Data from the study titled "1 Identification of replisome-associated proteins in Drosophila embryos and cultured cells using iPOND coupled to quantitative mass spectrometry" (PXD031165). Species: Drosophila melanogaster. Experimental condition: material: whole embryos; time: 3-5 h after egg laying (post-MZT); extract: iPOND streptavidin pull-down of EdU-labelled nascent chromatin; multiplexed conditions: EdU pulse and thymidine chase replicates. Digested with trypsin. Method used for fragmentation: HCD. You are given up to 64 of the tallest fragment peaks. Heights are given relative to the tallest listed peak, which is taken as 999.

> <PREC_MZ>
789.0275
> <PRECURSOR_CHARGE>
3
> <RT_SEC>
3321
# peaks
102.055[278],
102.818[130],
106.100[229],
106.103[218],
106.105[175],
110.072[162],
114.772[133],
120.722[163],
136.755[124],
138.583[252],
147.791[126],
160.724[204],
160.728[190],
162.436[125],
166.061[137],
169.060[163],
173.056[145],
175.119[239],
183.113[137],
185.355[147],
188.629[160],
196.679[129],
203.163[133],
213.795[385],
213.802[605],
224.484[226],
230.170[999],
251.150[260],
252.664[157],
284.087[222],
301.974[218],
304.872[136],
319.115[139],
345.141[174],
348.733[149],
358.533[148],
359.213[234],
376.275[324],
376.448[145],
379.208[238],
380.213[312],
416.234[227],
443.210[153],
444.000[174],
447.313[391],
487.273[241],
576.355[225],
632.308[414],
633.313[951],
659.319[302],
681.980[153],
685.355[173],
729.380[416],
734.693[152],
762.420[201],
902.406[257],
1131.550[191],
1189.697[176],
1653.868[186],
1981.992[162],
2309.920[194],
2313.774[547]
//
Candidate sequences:
* (+229.16)-EGAGDGEGAEGDEAEGEEAK(+229.16) | 99%
Theoretical neutral mass: 2364.0607 Da | Precursor mass error: +0.0 ppm | Backbone bonds with an ion: 9 of 19 | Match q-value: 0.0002 | Observed mass: 2364.061 Da
Fragment annotation: 102.06 Imm-E | 230.17 intact tag | 359.21 b1 | 376.28 y1 | 416.23 b2 | 447.31 y2 | 487.27 b3 | 576.36 y3 | 659.32 b5 | 762.42 y5 | 902.41 b8